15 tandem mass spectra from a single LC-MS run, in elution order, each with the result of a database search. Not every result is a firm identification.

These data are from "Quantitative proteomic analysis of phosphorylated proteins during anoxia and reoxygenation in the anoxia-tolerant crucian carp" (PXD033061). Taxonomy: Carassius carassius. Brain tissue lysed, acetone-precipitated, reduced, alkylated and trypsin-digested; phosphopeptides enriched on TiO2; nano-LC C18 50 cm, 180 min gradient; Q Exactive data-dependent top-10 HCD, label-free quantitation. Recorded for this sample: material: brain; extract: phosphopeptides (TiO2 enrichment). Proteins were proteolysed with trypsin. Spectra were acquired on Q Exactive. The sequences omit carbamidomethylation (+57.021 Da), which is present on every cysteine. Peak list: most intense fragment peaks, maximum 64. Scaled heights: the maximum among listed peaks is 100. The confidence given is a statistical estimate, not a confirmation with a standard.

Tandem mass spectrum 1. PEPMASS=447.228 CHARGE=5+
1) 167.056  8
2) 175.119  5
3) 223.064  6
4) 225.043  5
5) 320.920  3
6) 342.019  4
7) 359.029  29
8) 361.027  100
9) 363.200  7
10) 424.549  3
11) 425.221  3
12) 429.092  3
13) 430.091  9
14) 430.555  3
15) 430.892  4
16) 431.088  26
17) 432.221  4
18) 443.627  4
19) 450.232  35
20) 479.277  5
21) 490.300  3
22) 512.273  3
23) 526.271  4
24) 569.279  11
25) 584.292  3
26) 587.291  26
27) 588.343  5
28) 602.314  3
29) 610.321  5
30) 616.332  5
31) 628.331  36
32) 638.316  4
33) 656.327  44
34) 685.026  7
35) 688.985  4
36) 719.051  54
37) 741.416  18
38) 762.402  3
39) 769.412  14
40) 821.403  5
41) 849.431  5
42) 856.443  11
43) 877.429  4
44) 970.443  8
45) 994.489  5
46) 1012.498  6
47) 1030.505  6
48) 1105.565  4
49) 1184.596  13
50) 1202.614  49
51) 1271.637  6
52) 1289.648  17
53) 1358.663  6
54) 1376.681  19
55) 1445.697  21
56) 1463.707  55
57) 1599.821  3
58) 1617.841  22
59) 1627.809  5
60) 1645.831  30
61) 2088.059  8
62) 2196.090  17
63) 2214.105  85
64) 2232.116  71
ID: GSFR(me)GHLSSSPQRPHHSSTR (prob. 0.80); else other (prob. 0.20)
Matched peaks: 175.119 is y_1 | 363.200 is y_3 | 430.555 is y_11³⁺ | 432.221 is y_4-H2O | 443.627 is precursor-H2O⁵⁺ | 450.232 is y_4 | 479.277 is internal PQRP | 512.273 is internal FR(me)GH | 526.271 is y_14³⁺ | 569.279 is y_5-H2O | 587.291 is y_5 | 616.332 is internal PQRPH | 628.331 is a_6 | 638.316 is b_6-H2O | 656.327 is b_6 | 741.416 is a_7 | 769.412 is b_7 | 821.403 is y_7 | 856.443 is b_8 | 877.429 is y_16-NH3²⁺ | 1012.498 is b_10-H2O | 1030.505 is b_10 | 1105.565 is y_9 | 1184.596 is y_10-H2O | 1202.614 is y_10 | 1271.637 is y_11-H2O | 1289.648 is y_11 | 1358.663 is y_12-H2O | 1376.681 is y_12 | 1445.697 is y_13-H2O | 1463.707 is y_13 | 1617.841 is a_15 | 1627.809 is b_15-H2O | 1645.831 is b_15 | 2088.059 is y_18 | 2232.116 is precursor

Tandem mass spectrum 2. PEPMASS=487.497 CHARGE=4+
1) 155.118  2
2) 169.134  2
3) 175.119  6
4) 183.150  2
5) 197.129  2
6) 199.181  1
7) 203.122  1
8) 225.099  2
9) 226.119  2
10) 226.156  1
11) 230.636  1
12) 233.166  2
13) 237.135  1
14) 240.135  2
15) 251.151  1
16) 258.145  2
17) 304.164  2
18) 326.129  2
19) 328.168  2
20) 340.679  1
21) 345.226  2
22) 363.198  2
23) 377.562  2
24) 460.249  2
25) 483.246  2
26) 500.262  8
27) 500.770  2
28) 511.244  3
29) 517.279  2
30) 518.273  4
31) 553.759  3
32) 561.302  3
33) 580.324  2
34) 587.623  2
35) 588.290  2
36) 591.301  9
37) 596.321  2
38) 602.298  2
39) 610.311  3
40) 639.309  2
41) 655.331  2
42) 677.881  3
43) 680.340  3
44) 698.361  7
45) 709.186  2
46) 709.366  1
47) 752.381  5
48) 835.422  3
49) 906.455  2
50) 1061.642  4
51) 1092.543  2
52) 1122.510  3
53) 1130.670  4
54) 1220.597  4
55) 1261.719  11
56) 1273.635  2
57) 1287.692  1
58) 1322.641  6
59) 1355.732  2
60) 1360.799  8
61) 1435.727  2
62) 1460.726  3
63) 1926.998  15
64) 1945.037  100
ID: GKMGHLTESVAHHTDAVR as its M+1 isotope (prob. 0.99)
Cleavages seen: 12 of 17
Matched peaks: 175.119 is y_1 | 340.679 is y_6-H2O²⁺ | 345.226 is y_3 | 363.198 is b_7²⁺ | 460.249 is y_4 | 511.244 is b_5 | 561.302 is y_5 | 587.623 is y_16³⁺ | 591.301 is b_17³⁺ | 602.298 is y_11-H2O²⁺ | 680.340 is y_6-H2O | 698.361 is y_6 | 709.366 is y_13-H2O²⁺ | 835.422 is y_7 | 906.455 is y_8 | 1092.543 is y_10 | 1322.641 is y_12 | 1435.727 is y_13

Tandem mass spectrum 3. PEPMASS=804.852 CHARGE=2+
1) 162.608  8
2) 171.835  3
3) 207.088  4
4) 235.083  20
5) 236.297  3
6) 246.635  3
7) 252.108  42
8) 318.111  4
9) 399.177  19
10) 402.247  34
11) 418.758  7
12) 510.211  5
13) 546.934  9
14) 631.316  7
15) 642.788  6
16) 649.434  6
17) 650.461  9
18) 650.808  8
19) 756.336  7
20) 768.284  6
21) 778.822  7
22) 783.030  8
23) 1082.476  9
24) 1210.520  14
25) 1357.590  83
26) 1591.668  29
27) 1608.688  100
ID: NHFQCQYNN(deam)NIR (prob. 0.80); else NHFQCQYN(deam)NNIR (prob. 0.10)
Too few site-determining ions to place the modification firmly.
Matched peaks for the first candidate: 235.083 is b_2-NH3 | 252.108 is b_2 | 399.177 is b_3 | 402.247 is y_3 | 510.211 is b_4-NH3 | 631.316 is y_5 | 1082.476 is y_8 | 1210.520 is y_9 | 1357.590 is y_10 | 1608.688 is precursor

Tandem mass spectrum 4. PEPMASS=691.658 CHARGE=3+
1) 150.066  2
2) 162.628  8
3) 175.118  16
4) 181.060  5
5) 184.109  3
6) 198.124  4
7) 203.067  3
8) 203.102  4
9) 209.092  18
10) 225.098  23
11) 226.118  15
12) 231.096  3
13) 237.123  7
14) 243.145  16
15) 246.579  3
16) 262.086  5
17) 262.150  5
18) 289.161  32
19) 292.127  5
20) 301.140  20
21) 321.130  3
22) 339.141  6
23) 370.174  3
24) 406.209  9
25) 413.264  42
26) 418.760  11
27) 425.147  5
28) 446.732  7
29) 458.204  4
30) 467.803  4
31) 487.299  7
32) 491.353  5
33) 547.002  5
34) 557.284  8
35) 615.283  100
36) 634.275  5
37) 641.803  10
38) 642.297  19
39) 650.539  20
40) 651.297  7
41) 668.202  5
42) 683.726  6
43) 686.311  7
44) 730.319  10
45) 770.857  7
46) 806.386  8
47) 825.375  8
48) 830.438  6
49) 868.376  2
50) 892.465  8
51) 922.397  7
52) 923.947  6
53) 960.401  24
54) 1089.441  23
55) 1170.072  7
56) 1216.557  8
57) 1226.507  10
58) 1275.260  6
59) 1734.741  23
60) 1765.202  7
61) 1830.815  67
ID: NKYQLSIHETEDPNDNR (prob. 0.99)
Cleavages seen: 9 of 16
Matched peaks: 175.118 is y_1 | 203.102 is internal ET-CO | 226.118 is b_2-NH3 | 231.096 is internal ET | 243.145 is b_2 | 289.161 is y_2 | 292.127 is internal YQ | 406.209 is b_3 | 557.284 is b_9²⁺ | 615.283 is y_5 | 730.319 is y_6 | 825.375 is y_14-H2O²⁺ | 830.438 is b_7-NH3 | 960.401 is y_8 | 1089.441 is y_9 | 1226.507 is y_10 | 1830.815 is y_15

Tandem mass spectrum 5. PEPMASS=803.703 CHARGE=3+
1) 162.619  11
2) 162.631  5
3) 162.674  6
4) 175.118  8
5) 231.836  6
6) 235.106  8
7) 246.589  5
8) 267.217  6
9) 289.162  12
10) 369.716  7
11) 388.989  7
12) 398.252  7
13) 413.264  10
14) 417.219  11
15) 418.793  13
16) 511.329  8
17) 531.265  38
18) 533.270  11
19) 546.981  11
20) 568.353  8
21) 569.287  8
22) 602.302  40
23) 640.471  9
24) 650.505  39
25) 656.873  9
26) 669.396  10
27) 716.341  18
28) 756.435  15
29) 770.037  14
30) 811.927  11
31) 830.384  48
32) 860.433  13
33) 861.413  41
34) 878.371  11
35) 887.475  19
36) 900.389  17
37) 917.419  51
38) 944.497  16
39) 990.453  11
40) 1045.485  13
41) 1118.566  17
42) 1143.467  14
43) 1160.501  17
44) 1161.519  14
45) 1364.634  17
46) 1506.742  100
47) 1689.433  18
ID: unidentified

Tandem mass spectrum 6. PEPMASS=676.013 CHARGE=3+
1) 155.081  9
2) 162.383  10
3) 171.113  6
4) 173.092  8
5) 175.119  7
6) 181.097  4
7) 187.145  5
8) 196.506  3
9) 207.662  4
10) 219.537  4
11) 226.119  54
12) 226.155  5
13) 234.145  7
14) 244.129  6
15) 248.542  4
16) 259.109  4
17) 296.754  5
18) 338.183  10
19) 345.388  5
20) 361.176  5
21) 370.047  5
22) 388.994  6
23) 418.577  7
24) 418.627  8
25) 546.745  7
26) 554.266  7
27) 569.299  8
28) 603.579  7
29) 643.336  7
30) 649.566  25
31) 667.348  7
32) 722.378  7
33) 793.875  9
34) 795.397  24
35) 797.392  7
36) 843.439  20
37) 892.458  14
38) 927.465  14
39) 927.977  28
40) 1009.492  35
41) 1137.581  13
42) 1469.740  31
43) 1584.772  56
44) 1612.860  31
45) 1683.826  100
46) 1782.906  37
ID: not identified

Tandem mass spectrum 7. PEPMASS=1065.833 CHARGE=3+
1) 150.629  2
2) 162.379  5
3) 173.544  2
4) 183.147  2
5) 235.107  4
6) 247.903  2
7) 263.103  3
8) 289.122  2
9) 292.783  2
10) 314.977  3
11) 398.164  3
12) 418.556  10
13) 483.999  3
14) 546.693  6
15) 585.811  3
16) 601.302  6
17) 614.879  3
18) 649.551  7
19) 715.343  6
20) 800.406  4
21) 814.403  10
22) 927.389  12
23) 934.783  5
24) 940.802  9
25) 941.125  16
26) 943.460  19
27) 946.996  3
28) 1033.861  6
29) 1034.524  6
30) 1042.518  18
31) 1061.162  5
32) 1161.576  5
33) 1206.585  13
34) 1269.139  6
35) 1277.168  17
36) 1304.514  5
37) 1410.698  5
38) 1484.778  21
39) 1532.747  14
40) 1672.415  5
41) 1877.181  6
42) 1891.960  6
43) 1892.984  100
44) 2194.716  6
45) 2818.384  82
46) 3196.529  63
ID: DFDPGQDTYQHPPADGLGLKVEVNPQSNR as its M+1 isotope (prob. 0.55); else DFDPGQDTYQ(deam)HPPADGLGLKVEVNPQSNR (prob. 0.20); else DFDPGQ(deam)DTYQHPPADGLGLKVEVNPQSNR (prob. 0.15)
Deamidation and a 13C precursor both add about 1 Da.
Matched peaks for the first candidate: 235.107 is a_2 | 263.103 is b_2 | 585.811 is y_10²⁺ | 601.302 is y_5 | 715.343 is y_6 | 814.403 is y_7 | 943.460 is y_8 | 1042.518 is y_9 | 1304.514 is b_11

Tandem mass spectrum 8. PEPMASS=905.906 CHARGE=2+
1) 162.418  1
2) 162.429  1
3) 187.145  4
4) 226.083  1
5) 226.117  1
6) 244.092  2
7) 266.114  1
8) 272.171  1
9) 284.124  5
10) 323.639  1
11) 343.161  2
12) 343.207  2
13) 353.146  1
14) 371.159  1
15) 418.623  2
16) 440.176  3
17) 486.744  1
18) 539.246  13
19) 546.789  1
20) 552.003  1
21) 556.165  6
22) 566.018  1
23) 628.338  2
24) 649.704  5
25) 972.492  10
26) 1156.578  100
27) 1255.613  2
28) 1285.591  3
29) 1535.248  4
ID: SSS(ph)VDVPSPGGMSTVAPR (prob. 0.35); else S(ph)SSVDVPSPGGMSTVAPR (prob. 0.30); else SS(ph)SVDVPSPGGMSTVAPR (prob. 0.25)
Too few site-determining ions to place the modification firmly.
Matched peaks for the first candidate: 244.092 is b_3-H3PO4 | 272.171 is y_2 | 343.161 is b_4-H3PO4 | 343.207 is y_3 | 486.744 is y_10²⁺ | 556.165 is b_5 | 972.492 is y_10 | 1156.578 is y_12

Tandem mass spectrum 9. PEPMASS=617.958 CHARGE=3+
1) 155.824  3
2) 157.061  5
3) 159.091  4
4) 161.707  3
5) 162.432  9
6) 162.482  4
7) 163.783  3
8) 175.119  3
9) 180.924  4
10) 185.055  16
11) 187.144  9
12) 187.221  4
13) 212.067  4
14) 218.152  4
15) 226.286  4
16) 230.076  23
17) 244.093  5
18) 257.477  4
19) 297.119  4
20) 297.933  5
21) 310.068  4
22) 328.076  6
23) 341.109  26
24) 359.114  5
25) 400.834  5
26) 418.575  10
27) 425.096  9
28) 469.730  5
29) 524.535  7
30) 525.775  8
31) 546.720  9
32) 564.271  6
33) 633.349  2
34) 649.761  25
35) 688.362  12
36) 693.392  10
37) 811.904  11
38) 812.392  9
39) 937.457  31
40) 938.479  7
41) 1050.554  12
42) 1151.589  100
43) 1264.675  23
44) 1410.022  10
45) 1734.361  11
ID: NN(deam)DDQITLDEFKEAAK (prob. 0.55); else N(deam)NDDQITLDEFKEAAK (prob. 0.30)
Matched peaks for the first candidate: 212.067 is b_2-H2O | 218.152 is y_2 | 230.076 is b_2 | 244.093 is internal DQ | 328.076 is b_3-NH3 | 525.775 is y_9²⁺ | 688.362 is y_12-NH3²⁺ | 693.392 is y_6 | 811.904 is y_14²⁺ | 937.457 is y_8 | 1151.589 is y_10 | 1264.675 is y_11

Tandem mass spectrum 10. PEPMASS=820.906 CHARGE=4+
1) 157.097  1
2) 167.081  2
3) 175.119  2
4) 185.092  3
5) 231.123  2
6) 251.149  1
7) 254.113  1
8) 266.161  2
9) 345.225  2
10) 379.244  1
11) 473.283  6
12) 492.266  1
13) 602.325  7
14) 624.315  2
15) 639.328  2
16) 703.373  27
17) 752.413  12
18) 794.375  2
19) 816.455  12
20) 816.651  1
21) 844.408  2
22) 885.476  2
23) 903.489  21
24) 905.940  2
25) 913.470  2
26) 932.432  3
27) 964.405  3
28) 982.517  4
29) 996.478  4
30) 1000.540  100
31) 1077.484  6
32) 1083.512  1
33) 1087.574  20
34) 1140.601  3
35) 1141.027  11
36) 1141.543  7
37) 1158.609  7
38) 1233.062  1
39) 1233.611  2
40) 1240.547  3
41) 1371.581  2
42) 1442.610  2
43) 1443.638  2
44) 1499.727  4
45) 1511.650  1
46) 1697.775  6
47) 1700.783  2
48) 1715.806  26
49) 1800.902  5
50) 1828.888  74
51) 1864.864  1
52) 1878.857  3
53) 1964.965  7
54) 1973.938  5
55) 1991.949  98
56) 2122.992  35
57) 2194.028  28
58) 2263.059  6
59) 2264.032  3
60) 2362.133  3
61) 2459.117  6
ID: unknown

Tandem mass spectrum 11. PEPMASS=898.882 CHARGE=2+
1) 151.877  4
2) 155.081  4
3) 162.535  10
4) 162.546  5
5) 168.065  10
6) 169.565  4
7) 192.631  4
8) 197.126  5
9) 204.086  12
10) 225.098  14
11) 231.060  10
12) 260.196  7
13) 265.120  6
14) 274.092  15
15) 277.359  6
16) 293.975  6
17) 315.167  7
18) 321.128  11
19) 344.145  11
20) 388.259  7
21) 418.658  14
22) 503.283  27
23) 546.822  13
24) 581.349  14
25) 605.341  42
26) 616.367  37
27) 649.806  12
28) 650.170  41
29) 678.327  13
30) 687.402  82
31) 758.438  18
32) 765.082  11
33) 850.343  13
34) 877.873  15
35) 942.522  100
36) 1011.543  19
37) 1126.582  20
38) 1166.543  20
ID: DDLGGDDS(ph)PSAALDQLK (prob. 0.99)
Cleavages seen: 9 of 16
Matched peaks: 231.060 is b_2 | 260.196 is y_2 | 344.145 is b_3 | 388.259 is y_3 | 503.283 is y_4 | 616.367 is y_5 | 649.806 is y_13-H3PO4²⁺ | 678.327 is y_14-H3PO4²⁺ | 687.402 is y_6 | 758.438 is y_7 | 942.522 is y_9 | 1011.543 is y_10-H3PO4 | 1126.582 is y_11-H3PO4

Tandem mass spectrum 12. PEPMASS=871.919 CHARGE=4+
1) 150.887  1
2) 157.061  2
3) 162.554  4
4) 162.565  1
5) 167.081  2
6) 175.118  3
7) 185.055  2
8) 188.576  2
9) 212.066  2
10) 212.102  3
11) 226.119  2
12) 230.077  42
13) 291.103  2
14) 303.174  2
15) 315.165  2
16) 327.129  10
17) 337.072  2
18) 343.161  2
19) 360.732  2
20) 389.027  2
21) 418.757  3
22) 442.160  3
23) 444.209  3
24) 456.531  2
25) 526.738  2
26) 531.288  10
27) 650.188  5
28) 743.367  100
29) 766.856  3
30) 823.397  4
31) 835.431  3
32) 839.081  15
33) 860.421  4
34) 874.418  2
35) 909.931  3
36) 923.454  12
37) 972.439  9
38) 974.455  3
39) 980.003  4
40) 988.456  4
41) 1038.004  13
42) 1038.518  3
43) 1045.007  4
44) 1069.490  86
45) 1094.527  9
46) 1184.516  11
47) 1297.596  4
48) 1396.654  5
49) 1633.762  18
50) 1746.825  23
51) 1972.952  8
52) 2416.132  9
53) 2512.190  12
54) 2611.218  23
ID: N(deam)NITGPIAGHVGDGNFHCLIVLDPNDPDEVQR (prob. 0.50); else NN(deam)ITGPIAGHVGDGNFHCLIVLDPNDPDEVQR (prob. 0.40)
Too few site-determining ions to place the modification firmly.
Matched peaks for the first candidate: 175.118 is y_1 | 212.066 is b_2-H2O | 212.102 is internal PN | 230.077 is b_2 | 303.174 is y_2 | 315.165 is a_3 | 327.129 is internal DPN | 343.161 is b_3 | 442.160 is internal DPND | 444.209 is b_4 | 526.738 is y_9-NH3²⁺ | 531.288 is y_4 | 743.367 is y_6 | 972.439 is y_8 | 988.456 is b_19²⁺ | 1045.007 is b_20²⁺ | 1069.490 is y_9 | 1094.527 is b_21²⁺ | 1184.516 is y_10 | 1297.596 is y_11 | 1396.654 is y_12 | 2416.132 is b_23

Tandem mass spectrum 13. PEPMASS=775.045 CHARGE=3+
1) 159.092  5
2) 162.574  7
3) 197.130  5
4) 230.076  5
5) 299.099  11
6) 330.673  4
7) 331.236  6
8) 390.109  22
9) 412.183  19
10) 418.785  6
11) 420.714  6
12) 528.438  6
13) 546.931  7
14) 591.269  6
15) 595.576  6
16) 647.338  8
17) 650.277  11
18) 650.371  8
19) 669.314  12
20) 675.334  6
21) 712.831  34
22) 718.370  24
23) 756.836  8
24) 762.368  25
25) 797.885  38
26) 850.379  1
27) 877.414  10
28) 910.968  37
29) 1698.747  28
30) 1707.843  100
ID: DNCLLLAVSPANSDLANSDALK and a sodium ion in place of a proton (+21.982 Da), position not fixed by the fragments (prob. 0.90)
Matched peaks: 230.076 is b_2 | 331.236 is y_3 | 390.109 is b_3 | 647.338 is y_6 | 669.314 is y_13²⁺ | 712.831 is y_14²⁺ | 718.370 is y_7 | 762.368 is y_15²⁺ | 797.885 is y_16²⁺ | 910.968 is y_18²⁺ | 1707.843 is y_17

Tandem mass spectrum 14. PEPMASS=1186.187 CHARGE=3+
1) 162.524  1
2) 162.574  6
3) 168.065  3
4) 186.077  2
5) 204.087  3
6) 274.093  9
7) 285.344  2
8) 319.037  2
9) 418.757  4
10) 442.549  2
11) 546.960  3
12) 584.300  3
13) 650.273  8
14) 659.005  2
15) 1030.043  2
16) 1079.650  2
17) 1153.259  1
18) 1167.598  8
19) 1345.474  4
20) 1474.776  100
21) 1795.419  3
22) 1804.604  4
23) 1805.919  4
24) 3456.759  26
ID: NSGS(ph)DSVEGECVFEGDYAVPPLPVTEGMQHIR (prob. 0.20); else NS(ph)GSDSVEGECVFEGDYAVPPLPVTEGMQHIR (prob. 0.20); else NSGSDS(ph)VEGECVFEGDYAVPPLPVTEGMQHIR (prob. 0.15); else NSGSDSVEGECVFEGDY(ph)AVPPLPVTEGMQHIR (prob. 0.05); else other (prob. 0.40)
Too few site-determining ions to place the modification firmly.
Matched peaks for the first candidate: 584.300 is y_10²⁺ | 1167.598 is y_10 | 1474.776 is y_13

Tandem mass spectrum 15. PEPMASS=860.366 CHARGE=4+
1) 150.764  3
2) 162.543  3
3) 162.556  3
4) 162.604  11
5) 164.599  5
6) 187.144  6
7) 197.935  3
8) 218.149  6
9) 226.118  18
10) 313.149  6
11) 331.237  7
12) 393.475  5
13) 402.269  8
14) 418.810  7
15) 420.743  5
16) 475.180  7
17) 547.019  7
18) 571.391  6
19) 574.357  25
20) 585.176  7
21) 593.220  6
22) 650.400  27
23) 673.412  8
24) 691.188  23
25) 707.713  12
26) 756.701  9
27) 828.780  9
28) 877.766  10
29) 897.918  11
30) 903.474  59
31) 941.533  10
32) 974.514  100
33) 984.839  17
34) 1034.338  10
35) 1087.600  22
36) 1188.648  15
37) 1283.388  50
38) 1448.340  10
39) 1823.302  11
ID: HSHM(ox)S(ph)S(ph)S(ph)GSINMLESPQLATLADDVTAALAK (prob. 0.10); else HS(ph)HM(ox)S(ph)SS(ph)GSINMLESPQLATLADDVTAALAK (prob. 0.10); else HS(ph)HM(ox)SS(ph)S(ph)GSINMLESPQLATLADDVTAALAK (prob. 0.10); else HS(ph)HM(ox)S(ph)S(ph)SGSINMLESPQLATLADDVTAALAK (prob. 0.10); else other (prob. 0.60)
Too few site-determining ions to place the modification firmly.
Matched peaks for the first candidate: 218.149 is y_2 | 226.118 is internal PQ | 313.149 is internal SPQ | 331.237 is y_3 | 402.269 is y_4 | 574.357 is y_6 | 585.176 is b_10-H3PO4²⁺ | 673.412 is y_7 | 691.188 is b_11²⁺ | 707.713 is b_12-H3PO4²⁺ | 756.701 is b_12²⁺ | 828.780 is b_14-H3PO4²⁺ | 877.766 is b_14²⁺ | 903.474 is y_9 | 974.514 is y_10 | 984.839 is b_17-H3PO4²⁺ | 1087.600 is y_11 | 1188.648 is y_12 | 1283.388 is b_11-H3PO4